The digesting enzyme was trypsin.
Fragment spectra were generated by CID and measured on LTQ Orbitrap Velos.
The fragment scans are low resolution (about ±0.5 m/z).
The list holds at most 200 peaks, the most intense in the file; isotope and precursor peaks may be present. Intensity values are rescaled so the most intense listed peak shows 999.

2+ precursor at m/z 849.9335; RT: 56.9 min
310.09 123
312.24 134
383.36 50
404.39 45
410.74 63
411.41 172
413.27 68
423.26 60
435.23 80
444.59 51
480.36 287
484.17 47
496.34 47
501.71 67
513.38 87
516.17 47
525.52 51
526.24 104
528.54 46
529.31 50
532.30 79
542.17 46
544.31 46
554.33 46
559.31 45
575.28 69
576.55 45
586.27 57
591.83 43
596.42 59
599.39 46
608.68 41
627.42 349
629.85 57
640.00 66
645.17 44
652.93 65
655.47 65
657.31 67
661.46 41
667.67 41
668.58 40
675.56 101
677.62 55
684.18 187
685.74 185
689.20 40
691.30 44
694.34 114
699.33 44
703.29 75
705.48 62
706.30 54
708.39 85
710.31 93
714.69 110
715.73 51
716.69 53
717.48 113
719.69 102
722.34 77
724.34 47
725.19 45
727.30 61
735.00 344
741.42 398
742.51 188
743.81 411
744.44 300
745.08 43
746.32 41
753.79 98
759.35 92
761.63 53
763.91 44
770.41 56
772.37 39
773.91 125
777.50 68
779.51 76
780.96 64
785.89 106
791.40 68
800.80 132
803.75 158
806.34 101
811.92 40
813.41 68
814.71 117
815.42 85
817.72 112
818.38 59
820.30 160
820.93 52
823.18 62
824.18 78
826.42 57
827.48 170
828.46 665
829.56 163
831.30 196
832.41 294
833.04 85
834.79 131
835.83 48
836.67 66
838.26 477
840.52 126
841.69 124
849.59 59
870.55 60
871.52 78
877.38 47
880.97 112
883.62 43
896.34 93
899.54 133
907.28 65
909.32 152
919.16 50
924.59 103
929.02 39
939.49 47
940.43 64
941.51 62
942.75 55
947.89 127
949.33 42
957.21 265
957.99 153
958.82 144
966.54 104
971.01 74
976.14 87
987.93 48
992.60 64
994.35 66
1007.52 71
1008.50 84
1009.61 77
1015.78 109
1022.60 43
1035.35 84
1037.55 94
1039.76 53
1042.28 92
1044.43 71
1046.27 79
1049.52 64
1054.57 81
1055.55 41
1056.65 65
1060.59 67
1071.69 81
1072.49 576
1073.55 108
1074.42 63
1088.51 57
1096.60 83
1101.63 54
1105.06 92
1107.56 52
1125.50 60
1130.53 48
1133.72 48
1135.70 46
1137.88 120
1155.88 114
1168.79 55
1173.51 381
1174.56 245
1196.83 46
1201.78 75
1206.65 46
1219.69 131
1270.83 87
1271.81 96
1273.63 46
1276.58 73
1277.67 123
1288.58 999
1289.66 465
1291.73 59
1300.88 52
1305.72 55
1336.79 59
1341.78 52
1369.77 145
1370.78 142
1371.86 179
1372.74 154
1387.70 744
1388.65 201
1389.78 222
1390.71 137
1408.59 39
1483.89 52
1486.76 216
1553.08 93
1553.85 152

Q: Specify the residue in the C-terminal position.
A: It is lysine (K).

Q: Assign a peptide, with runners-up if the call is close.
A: VLVVDTDESNFGLYK, probability 99%

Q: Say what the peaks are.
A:
y(2)	310.09
b(3)	312.24
a(4)	383.36
b(4)	411.41
y(3)	423.26
y(4)	480.36
b(5)	526.24
a(6)	599.39
y(5) or b(6)	627.42
y(12)^2	694.34
y(13)-18^2	735.00
y(6)	741.42
y(13)^2	743.81
y(7)	828.46
y(7) M+1	829.56
b(8)	871.52
y(8)-18	939.49
b(10)-18 or y(9)-18	1054.57
y(9)	1072.49
y(9) M+1	1073.55
y(10)	1173.51
y(10) M+1	1174.56
b(11)	1219.69
b(12)	1276.58
y(11)	1288.58
y(11) M+1	1289.66
y(12)	1387.70
y(12) M+1	1388.65
b(13)	1389.78
b(13) M+1	1390.71
y(13)	1486.76

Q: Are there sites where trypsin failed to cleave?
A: There are none.

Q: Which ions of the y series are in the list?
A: y2, y3, y4, y6, y7, y9, y10, y11, y12 and y13.